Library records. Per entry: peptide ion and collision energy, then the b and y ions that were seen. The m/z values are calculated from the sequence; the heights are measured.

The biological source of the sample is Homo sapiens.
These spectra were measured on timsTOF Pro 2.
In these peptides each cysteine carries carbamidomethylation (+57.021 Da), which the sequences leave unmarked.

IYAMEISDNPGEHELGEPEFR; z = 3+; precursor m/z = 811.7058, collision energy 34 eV
mass=277.155 ab=21 annotation=b2+; mass=348.192 ab=23 annotation=b3+
mass=548.283 ab=21 annotation=y4+; mass=608.275 ab=28 annotation=b5+
mass=698.828 ab=25 annotation=y12++; mass=721.359 ab=23 annotation=b6+
mass=734.347 ab=43 annotation=y6+; mass=755.850 ab=14 annotation=y13++
mass=808.391 ab=4 annotation=b7+; mass=813.363 ab=25 annotation=y14++
mass=847.431 ab=19 annotation=y7+; mass=850.385 ab=29 annotation=b15++
mass=856.879 ab=18 annotation=y15++; mass=913.421 ab=59 annotation=y16++
mass=923.418 ab=16 annotation=b8+; mass=943.417 ab=27 annotation=b17++
mass=976.473 ab=11 annotation=y8+; mass=977.943 ab=100 annotation=y17++
mass=1037.461 ab=21 annotation=b9+; mass=1043.463 ab=45 annotation=y18++
mass=1078.981 ab=51 annotation=y19++; mass=1160.513 ab=45 annotation=y20++

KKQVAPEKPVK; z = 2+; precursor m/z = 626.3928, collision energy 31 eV
mass=257.197 ab=66 annotation=b2+; mass=343.234 ab=22 annotation=y3+
mass=385.256 ab=64 annotation=b3+; mass=471.329 ab=10 annotation=y4+
mass=484.324 ab=48 annotation=b4+; mass=555.361 ab=30 annotation=b5+
mass=600.372 ab=41 annotation=y5+; mass=697.424 ab=29 annotation=y6+
mass=768.461 ab=100 annotation=y7+; mass=781.457 ab=36 annotation=b7+
mass=867.530 ab=23 annotation=y8+; mass=909.552 ab=53 annotation=b8+
mass=995.588 ab=29 annotation=y9+; mass=1123.683 ab=26 annotation=y10+

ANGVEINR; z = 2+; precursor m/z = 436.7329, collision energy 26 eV
mass=243.109 ab=20 annotation=b3+; mass=289.162 ab=17 annotation=y2+
mass=402.246 ab=19 annotation=y3+; mass=471.220 ab=15 annotation=b5+
mass=531.289 ab=100 annotation=y4+; mass=630.357 ab=45 annotation=y5+
mass=687.378 ab=88 annotation=y6+; mass=801.421 ab=18 annotation=y7+

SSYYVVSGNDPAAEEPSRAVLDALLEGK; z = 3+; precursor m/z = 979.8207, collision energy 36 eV
mass=338.135 ab=41 annotation=b3+; mass=501.198 ab=78 annotation=b4+
mass=559.345 ab=33 annotation=y5+; mass=600.266 ab=47 annotation=b5+
mass=684.896 ab=37 annotation=y13++; mass=699.335 ab=36 annotation=b6+
mass=745.409 ab=53 annotation=y7+; mass=749.417 ab=60 annotation=y14++
mass=786.367 ab=65 annotation=b7+; mass=843.388 ab=47 annotation=b8+
mass=849.457 ab=42 annotation=y16++; mass=858.493 ab=76 annotation=y8+
mass=933.502 ab=49 annotation=y18++; mass=957.431 ab=47 annotation=b9+
mass=991.015 ab=53 annotation=y19++; mass=1048.037 ab=66 annotation=y20++
mass=1076.548 ab=90 annotation=y21++; mass=1120.064 ab=91 annotation=y22++
mass=1169.598 ab=43 annotation=y23++; mass=1219.132 ab=100 annotation=y24++
mass=1300.664 ab=40 annotation=y25++; mass=1367.664 ab=68 annotation=b26++

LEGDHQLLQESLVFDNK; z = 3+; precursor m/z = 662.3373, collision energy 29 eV
mass=243.134 ab=49 annotation=b2+; mass=368.205 ab=22 annotation=y6++
mass=376.183 ab=36 annotation=y3+; mass=397.196 ab=39 annotation=b7++
mass=411.721 ab=31 annotation=y7++; mass=476.243 ab=50 annotation=y8++
mass=517.767 ab=61 annotation=b9++; mass=523.251 ab=65 annotation=y4+
mass=540.272 ab=28 annotation=y9++; mass=552.241 ab=54 annotation=b5+
mass=582.288 ab=36 annotation=b10++; mass=622.320 ab=75 annotation=y5+
mass=625.804 ab=40 annotation=b11++; mass=680.300 ab=25 annotation=b6+
mass=682.346 ab=28 annotation=b12++; mass=731.880 ab=44 annotation=b13++
mass=735.404 ab=45 annotation=y6+; mass=793.384 ab=59 annotation=b7+
mass=822.436 ab=38 annotation=y7+; mass=843.428 ab=100 annotation=y14++
mass=862.928 ab=31 annotation=b15++; mass=871.939 ab=21 annotation=y15++
mass=906.468 ab=33 annotation=b8+; mass=936.460 ab=46 annotation=y16++
mass=951.478 ab=10 annotation=y8+; mass=1034.526 ab=37 annotation=b9+
mass=1079.537 ab=33 annotation=y9+; mass=1163.569 ab=15 annotation=b10+
mass=1192.621 ab=34 annotation=y10+; mass=1250.601 ab=26 annotation=b11+

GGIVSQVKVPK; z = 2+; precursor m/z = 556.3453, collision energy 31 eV
mass=228.134 ab=28 annotation=b3+; mass=244.166 ab=41 annotation=y2+
mass=327.203 ab=13 annotation=b4+; mass=343.234 ab=21 annotation=y3+
mass=414.235 ab=11 annotation=b5+; mass=471.329 ab=24 annotation=y4+
mass=542.293 ab=11 annotation=b6+; mass=570.397 ab=44 annotation=y5+
mass=641.362 ab=21 annotation=b7+; mass=698.456 ab=32 annotation=y6+
mass=769.457 ab=11 annotation=b8+; mass=785.488 ab=100 annotation=y7+
mass=868.525 ab=75 annotation=b9+; mass=884.556 ab=48 annotation=y8+
mass=997.640 ab=6 annotation=y9+

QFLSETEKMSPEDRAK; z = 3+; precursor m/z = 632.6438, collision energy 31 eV
mass=276.134 ab=35 annotation=b2+; mass=358.190 ab=85 annotation=y6++
mass=374.251 ab=63 annotation=y3+; mass=389.218 ab=29 annotation=b3+
mass=401.706 ab=39 annotation=y7++; mass=467.227 ab=63 annotation=y8++
mass=476.250 ab=19 annotation=b4+; mass=482.243 ab=7 annotation=b8++
mass=489.278 ab=34 annotation=y4+; mass=531.274 ab=70 annotation=y9++
mass=595.795 ab=79 annotation=y10++; mass=618.321 ab=27 annotation=y5+
mass=646.319 ab=94 annotation=y11++; mass=710.840 ab=52 annotation=y12++
mass=715.373 ab=100 annotation=y6+; mass=754.357 ab=97 annotation=y13++
mass=802.405 ab=23 annotation=y7+; mass=810.898 ab=88 annotation=y14++
mass=875.409 ab=21 annotation=b15++; mass=884.433 ab=89 annotation=y15++
mass=933.446 ab=40 annotation=y8+; mass=963.478 ab=19 annotation=b8+
mass=1061.541 ab=19 annotation=y9+

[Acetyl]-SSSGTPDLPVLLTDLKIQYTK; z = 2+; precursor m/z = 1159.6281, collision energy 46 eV
mass=361.135 ab=49 annotation=b4+; mass=462.183 ab=85 annotation=b5+
mass=539.282 ab=45 annotation=y4+; mass=893.545 ab=96 annotation=y7+
mass=983.468 ab=49 annotation=b10+; mass=1008.572 ab=36 annotation=y8+
mass=1222.704 ab=18 annotation=y10+; mass=1531.909 ab=100 annotation=y13+

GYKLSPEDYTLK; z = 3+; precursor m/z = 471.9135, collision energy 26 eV
mass=260.197 ab=59 annotation=y2+; mass=349.187 ab=65 annotation=b3+
mass=361.245 ab=87 annotation=y3+; mass=433.219 ab=71 annotation=y7++
mass=462.271 ab=30 annotation=b4+; mass=524.308 ab=100 annotation=y4+
mass=533.277 ab=48 annotation=y9++; mass=549.303 ab=85 annotation=b5+
mass=597.324 ab=68 annotation=y10++; mass=634.314 ab=62 annotation=b11++
mass=639.335 ab=51 annotation=y5+; mass=646.356 ab=33 annotation=b6+
mass=768.377 ab=30 annotation=y6+; mass=865.430 ab=82 annotation=y7+
mass=952.462 ab=58 annotation=y8+

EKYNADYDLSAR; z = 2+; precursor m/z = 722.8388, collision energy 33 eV
mass=258.145 ab=54 annotation=b2+; mass=333.188 ab=20 annotation=y3+
mass=421.208 ab=50 annotation=b3+; mass=446.272 ab=50 annotation=y4+
mass=535.251 ab=47 annotation=b4+; mass=561.299 ab=63 annotation=y5+
mass=606.288 ab=44 annotation=b5+; mass=721.315 ab=44 annotation=b6+
mass=724.362 ab=100 annotation=y6+; mass=839.389 ab=41 annotation=y7+
mass=884.378 ab=59 annotation=b7+; mass=910.427 ab=41 annotation=y8+
mass=999.405 ab=28 annotation=b8+; mass=1024.469 ab=52 annotation=y9+
mass=1112.490 ab=41 annotation=b9+; mass=1187.533 ab=60 annotation=y10+
mass=1270.559 ab=8 annotation=b11+

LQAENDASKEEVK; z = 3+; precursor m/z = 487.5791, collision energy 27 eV
mass=242.150 ab=18 annotation=b2+; mass=375.224 ab=18 annotation=y3+
mass=395.719 ab=29 annotation=y7++; mass=504.266 ab=11 annotation=y4+
mass=510.254 ab=34 annotation=y9++; mass=543.757 ab=19 annotation=b10++
mass=574.775 ab=18 annotation=y10++; mass=610.294 ab=100 annotation=y11++
mass=632.361 ab=38 annotation=y5+; mass=657.812 ab=22 annotation=b12++
mass=671.299 ab=12 annotation=b6+; mass=674.323 ab=18 annotation=y12++
mass=719.393 ab=28 annotation=y6+; mass=790.430 ab=20 annotation=y7+
mass=829.369 ab=9 annotation=b8+; mass=905.457 ab=13 annotation=y8+
mass=1019.500 ab=13 annotation=y9+; mass=1148.543 ab=12 annotation=y10+

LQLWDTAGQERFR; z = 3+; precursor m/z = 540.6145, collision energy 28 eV
mass=242.150 ab=7 annotation=b2+; mass=355.234 ab=10 annotation=b3+
mass=396.709 ab=10 annotation=y6++; mass=432.228 ab=12 annotation=y7++
mass=478.288 ab=6 annotation=y3+; mass=482.752 ab=13 annotation=y8++
mass=540.265 ab=30 annotation=y9++; mass=541.313 ab=11 annotation=b4+
mass=633.305 ab=42 annotation=y10++; mass=689.847 ab=100 annotation=y11++
mass=753.876 ab=13 annotation=y12++; mass=757.388 ab=6 annotation=b6+
mass=792.411 ab=2 annotation=y6+; mass=863.448 ab=2 annotation=y7+
mass=964.496 ab=8 annotation=y8+; mass=1079.523 ab=4 annotation=y9+